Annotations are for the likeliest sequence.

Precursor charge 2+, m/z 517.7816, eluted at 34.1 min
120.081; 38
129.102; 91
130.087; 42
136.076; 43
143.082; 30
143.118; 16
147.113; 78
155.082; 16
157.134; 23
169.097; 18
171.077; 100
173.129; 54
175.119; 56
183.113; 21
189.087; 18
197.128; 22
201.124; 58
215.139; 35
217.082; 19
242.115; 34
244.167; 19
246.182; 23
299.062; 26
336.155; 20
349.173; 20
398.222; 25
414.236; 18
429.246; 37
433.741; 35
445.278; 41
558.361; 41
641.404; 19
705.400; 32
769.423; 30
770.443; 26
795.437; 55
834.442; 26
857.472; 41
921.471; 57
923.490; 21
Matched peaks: 129.10 (y1-H2O), 130.09 (y1-NH3), 147.11 (y1), 173.13 (a2), 183.11 (b2-H2O), 201.12 (b2), 246.18 (y2), 445.28 (y4), 558.36 (y5), 641.40 (y6-CH4SO), 705.40 (y6), 770.44 (y7-CH4SO), 834.44 (y7), 857.47 (y8-CH4SO), 921.47 (y8)
Likeliest peptide: LSEM(ox)LAQVK
Confidence: near certain
Modifications: oxidation on M4; Calculated monoisotopic mass: 1033.5478 Da; Precursor mass error: +0.8 ppm; Share of listed intensity explained: 46%; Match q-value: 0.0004; Measured neutral mass: 1033.549 Da

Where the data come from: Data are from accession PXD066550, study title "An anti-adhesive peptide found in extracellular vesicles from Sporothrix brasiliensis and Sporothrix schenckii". The biological source of the sample is Sporothrix sp. Digestion enzyme: trypsin. Spectra were acquired by HCD fragmentation; the instrument was Orbitrap Exploris 480.